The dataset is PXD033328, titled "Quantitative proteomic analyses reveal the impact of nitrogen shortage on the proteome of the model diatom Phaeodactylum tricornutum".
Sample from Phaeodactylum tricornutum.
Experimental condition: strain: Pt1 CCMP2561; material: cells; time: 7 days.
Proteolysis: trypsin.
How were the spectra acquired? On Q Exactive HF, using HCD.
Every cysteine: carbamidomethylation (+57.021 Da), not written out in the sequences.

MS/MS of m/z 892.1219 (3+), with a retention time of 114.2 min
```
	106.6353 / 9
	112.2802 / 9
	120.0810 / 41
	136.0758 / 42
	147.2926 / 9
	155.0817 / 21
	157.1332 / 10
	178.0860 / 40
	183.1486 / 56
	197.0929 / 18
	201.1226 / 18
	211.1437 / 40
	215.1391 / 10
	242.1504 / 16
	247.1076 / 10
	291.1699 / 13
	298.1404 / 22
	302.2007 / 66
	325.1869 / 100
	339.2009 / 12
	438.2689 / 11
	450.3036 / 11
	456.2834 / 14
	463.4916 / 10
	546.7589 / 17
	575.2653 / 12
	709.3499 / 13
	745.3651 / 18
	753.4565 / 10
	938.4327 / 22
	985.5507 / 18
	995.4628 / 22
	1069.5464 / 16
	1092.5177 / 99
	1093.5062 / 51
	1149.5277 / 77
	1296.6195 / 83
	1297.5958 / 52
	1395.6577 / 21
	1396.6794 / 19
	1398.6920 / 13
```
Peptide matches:
1) AAVTLSSDPINPIVFGPGPNEEFFR - strong, 90%
PTMs: none
Chemical formula: C123H184N30O37
Error: +0.0 ppm
Bond coverage: 10 of 24
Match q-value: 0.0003
Protein's organism: Phaeodactylum tricornutum
Order not fixed by the main ion series: A1-V3, T4-L5, S6-D8, P9-N11, P12-I13, P19-R25
Interpreted peaks:
120.08 imm. F
155.08 int(GP)
183.15 int(PI-CO)
201.12 int(VT)
211.14 int(PI)
215.14 int(TL)
242.15 b_3
325.19 b_4-H2O
438.27 b_5-H2O
456.28 b_5
546.76 y_9++
575.27 y_10++
745.37 b_8
938.43 y_7
995.46 y_8
1069.55 b_11
1092.52 y_9
1149.53 y_10
1296.62 y_11
1395.66 y_12